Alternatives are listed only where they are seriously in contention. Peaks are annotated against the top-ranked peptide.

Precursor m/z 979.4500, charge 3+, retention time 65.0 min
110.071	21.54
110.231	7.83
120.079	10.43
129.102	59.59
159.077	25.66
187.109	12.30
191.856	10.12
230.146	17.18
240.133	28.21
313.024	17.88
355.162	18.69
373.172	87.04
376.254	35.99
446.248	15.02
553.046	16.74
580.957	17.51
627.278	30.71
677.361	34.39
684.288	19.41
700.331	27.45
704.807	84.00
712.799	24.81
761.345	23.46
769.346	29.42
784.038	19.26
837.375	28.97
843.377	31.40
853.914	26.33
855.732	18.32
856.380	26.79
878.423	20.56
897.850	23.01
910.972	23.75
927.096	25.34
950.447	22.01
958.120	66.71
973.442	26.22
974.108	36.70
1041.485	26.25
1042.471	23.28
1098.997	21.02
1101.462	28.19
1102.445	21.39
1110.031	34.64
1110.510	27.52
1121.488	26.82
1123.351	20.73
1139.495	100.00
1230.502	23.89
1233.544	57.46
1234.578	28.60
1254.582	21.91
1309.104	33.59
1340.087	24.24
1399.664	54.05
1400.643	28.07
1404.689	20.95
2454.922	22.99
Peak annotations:
110.071 immonium H
120.079 immonium F
129.102 y1-H2O
159.077 b2
187.109 internal SV
230.146 a3
240.133 b3-H2O
355.162 b4-H2O
373.172 b4
376.254 y3
677.361 y5
684.288 b12 2+
700.331 y11 2+
712.799 b13 2+
769.346 b14 2+
853.914 y14 2+
973.442 prec-H2O 3+
1041.485 y17 2+
1110.031 y18 2+
1121.488 y9-H2O
1139.495 y9
1230.502 b11
1234.578 y10-H2O
1340.087 y22 2+
1399.664 y11
Peptide call: ASVDVDMHM[Oxidation]DLHGLFITDMDWDTKK 95%
Modifications: oxidation on M9
Chemical formula: C127H194N32O42S3
Calculated monoisotopic mass: 2935.3191 Da
Precursor error: +3.1 ppm
Explained intensity: 48%
Backbone bonds with an ion: 12 of 24
From protein: Beta,beta-carotene 15,15'-dioxygenase (BCO1, Q9HAY6)
Position in protein: 503-527
Organism: Homo sapiens

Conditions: Organism(s): Homo sapiens. Digestion enzyme: trypsin. Fragmentation type: HCD.